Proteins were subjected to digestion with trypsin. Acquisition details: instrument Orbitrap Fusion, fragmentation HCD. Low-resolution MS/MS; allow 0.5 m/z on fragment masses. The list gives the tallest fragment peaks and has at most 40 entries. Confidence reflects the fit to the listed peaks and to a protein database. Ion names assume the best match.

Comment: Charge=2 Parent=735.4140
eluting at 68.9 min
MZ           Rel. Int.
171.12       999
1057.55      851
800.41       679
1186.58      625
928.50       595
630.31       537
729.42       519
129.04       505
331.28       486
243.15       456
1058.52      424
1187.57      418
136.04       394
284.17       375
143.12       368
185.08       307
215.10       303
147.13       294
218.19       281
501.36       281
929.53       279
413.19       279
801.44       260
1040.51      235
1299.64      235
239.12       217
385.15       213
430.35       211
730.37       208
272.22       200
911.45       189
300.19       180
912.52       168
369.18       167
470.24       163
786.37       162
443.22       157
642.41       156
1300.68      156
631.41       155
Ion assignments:
ion	m/z
y1+	147.13
y2+	218.19
y3+	331.28
y4+	430.35
y5+	501.36
y6+	630.31
y7+	729.42
y8+	800.41
y9+	928.50
y10+	1057.55
y11+	1186.58
y12+	1299.64
b2+	171.12
b3+	284.17
b4+	413.19
b10+	1040.51
y1-H2O+	129.04
y9-NH3+	911.45
a2+	143.12
a4+	385.15
a6+	642.41
y6+ M+1	631.41
y7+ M+1	730.37
y8+ M+1	801.44
y9+ M+1	929.53
y10+ M+1	1058.52
y11+ M+1	1187.57
y12+ M+1	1300.68
Top candidate: VALEEQAVEAVLAK (prob. 0.99)
Peptide ends: one end was not made by the enzyme
Residues whose order the peaks leave open: V1-A2